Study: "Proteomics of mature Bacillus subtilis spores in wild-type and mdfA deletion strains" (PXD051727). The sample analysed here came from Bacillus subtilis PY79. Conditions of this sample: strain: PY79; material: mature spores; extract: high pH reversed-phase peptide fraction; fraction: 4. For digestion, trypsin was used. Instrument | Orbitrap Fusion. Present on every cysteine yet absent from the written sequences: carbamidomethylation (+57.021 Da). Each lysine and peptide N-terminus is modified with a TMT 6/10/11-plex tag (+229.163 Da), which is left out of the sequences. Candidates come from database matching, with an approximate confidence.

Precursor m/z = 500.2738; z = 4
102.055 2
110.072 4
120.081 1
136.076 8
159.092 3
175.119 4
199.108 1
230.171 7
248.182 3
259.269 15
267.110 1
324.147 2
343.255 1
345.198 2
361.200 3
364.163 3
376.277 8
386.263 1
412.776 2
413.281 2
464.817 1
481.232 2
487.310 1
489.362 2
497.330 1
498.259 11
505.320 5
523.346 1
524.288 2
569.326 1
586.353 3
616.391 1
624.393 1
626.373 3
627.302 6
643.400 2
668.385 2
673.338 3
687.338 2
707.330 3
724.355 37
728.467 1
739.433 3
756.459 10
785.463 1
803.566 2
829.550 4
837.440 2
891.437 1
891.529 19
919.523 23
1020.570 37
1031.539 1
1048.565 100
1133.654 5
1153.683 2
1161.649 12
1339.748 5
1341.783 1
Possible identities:
1. RAEIGYEIIPEHWR	firm
Mass error: -1.2 ppm
Matched intensity: 80%
Cleavages seen: 10 of 13
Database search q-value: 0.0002
Protein's organism: Bacillus subtilis
Residues the ladder does not order: R1-E3, I4-G5
Annotation: 1048.565 b7, 724.355 y5, 1020.570 a7, 919.523 b6, 891.529 a6, 1161.649 b8, 498.259 y3, 756.459 b5, 136.076 imm(Y), 230.171 tag ion, 627.302 y4, 1133.654 a8, 175.119 y1, 110.072 imm(H), 159.092 imm(W), 707.330 y5-NH3, 739.433 b5-NH3, 361.200 y2, 586.353 b3, 364.163 internal PEH, 481.232 y3-NH3, 102.055 imm(E), 324.147 internal HW, 837.440 y6, 1031.539 b7-NH3, 569.326 b3-NH3, 267.110 internal EH, 728.467 a5